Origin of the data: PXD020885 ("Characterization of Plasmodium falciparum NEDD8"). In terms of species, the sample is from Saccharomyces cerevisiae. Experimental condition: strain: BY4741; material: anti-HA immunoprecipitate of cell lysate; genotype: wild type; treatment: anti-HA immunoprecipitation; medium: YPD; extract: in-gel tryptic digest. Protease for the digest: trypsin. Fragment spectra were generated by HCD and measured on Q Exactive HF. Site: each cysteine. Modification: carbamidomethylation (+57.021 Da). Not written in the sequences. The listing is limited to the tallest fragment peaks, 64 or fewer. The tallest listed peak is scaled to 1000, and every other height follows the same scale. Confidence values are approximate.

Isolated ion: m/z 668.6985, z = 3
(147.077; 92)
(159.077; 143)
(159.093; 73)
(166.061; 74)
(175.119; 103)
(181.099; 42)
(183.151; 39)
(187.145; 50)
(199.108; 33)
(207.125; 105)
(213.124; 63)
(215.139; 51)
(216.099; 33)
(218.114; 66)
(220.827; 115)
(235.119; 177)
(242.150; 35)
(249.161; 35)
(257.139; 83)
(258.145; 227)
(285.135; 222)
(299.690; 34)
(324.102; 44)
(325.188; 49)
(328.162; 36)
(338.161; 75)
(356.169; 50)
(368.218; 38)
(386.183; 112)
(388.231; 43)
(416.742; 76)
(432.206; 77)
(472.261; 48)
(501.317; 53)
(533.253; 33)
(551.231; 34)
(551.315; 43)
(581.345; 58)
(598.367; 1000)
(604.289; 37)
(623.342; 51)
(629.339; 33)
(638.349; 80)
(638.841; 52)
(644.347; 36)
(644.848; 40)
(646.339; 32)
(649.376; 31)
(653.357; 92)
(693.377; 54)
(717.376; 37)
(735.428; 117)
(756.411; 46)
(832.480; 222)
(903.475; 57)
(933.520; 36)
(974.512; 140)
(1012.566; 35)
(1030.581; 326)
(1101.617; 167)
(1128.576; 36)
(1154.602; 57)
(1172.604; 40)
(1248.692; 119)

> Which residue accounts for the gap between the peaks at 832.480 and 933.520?
Between the peaks lies a gap of 101.040, matching threonine (T), for which the residue mass is 101.048.

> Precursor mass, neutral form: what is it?
Using (m/z − 1.00728) × 3, the mass is 2003.074 Da.

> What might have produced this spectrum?
TGVLTFHFAPTPHPINVR
Confidence: 99%
Close rivals: nothing close

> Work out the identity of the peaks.
| m/z | ion |
|---|---|
| 598.367 | y5+ |
| 1030.581 | y9+ |
| 258.145 | b3+ |
| 832.480 | y7+ |
| 285.135 | int(FH) |
| 235.119 | int(PH) |
| 1101.617 | y10+ |
| 159.077 | b2+ |
| 974.512 | b9+ |
| 1248.692 | y11+ |
| 735.428 | y6+ |
| 386.183 | int(TFH) |
| 207.125 | int(PH-CO) |
| 175.119 | y1+ |
| 257.139 | int(FH-CO) |
| 432.206 | int(FHF) |
| 416.742 | y7++ |
| 581.345 | y5-NH3+ |
| 1154.602 | b11-H2O+ |
| 903.475 | b8+ |
| 693.377 | y12++ |
| 501.317 | y4+ |
| 215.139 | int(LT) |
| 356.169 | int(HFA) |
| 187.145 | int(LT-CO) |
| 325.188 | int(PIN) |
| 756.411 | b7+ |
| 551.315 | y10++ |
| 388.231 | y3+ |
| 181.099 | int(PT-H2O) |
| 1172.604 | b11+ |
| 368.218 | y6++ |
| 933.520 | y8+ |
| 1012.566 | y9-H2O+ |
| 299.690 | y5++ |
| 199.108 | int(PT) |
| 533.253 | int(TFHF) |